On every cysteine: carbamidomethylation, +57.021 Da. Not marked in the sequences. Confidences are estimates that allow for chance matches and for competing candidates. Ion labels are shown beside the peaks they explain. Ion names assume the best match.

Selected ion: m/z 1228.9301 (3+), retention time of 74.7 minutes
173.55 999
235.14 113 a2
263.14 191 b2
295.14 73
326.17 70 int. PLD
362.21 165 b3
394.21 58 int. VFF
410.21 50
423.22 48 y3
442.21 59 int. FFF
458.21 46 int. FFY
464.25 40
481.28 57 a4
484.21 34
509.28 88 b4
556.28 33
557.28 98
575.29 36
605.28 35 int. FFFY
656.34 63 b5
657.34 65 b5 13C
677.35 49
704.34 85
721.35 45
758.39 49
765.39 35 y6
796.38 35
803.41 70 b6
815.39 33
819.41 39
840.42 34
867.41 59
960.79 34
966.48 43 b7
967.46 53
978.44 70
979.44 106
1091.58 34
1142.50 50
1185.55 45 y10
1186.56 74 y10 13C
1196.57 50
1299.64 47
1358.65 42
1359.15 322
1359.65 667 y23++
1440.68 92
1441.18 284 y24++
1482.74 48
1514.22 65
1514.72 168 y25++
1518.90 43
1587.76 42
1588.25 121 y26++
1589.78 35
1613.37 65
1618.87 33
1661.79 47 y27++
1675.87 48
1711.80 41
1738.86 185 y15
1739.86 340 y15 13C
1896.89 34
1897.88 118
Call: YVVFFFYPLDFTFVCPTEIIAFSDRADEFK via the M+1 peak
How sure: fairly confident
Mods: only the fixed ones
Calculated mass: 3682.7734 Da
Matched intensity: 49%
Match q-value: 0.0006
Source protein: Peroxiredoxin-1 (Prdx1, P35700)
Species: Mus musculus
Neutral mass: 3683.768 Da (M+1 peak)
Residues the ladder does not order: Y1-V2, P8-C15, P16-I20, A21-D24, R25-D27, E28-K30

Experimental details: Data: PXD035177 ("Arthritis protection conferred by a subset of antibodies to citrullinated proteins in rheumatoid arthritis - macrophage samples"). The sample was prepared from Mus musculus. The peptides result from digestion with trypsin. Spectra were acquired by HCD fragmentation; the instrument was Orbitrap Fusion Lumos.